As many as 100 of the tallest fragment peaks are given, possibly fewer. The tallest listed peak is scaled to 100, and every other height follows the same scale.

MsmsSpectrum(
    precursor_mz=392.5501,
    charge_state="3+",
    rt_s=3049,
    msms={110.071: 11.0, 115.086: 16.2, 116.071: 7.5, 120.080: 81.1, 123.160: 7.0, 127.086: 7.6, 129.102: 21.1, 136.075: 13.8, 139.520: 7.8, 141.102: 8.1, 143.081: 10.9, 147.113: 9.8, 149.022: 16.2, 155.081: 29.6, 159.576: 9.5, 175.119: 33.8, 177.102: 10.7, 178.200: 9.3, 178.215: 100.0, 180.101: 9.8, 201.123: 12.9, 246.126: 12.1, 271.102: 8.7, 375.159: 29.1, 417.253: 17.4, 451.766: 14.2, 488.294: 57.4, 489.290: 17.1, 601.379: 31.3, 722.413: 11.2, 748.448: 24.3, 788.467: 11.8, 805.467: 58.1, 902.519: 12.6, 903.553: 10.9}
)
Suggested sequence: AAMPGFIAK[+114.0429]R, 99%
Matched intensity: 54% | Backbone bonds with an ion: 8 of 9 | Taxon: Homo sapiens | Observed mass: 1174.628 Da | Order taken from the database: none
Ion assignments:
- a2, 115.086
- imm F, 120.080
- int(PG-CO), 127.086
- b2, 143.081
- int(PG), 155.081
- y1, 175.119
- a3, 246.126
- y2, 417.253
- y7(2+), 451.766
- y3, 488.294
- y4, 601.379
- y5, 748.448
- y6, 805.467
- y7, 902.519

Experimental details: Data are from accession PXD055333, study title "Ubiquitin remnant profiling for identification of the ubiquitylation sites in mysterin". The sample under study is from Homo sapiens. Sample conditions: strain: HEK293T; material: cells; genotype: mysterin RING finger mutant (H4014N) overexpression; extract: K-ε-GG ubiquitin remnant peptide enrichment. The proteins were cleaved with trypsin. For these measurements the instrument was Orbitrap Fusion Lumos and fragmentation was done by HCD.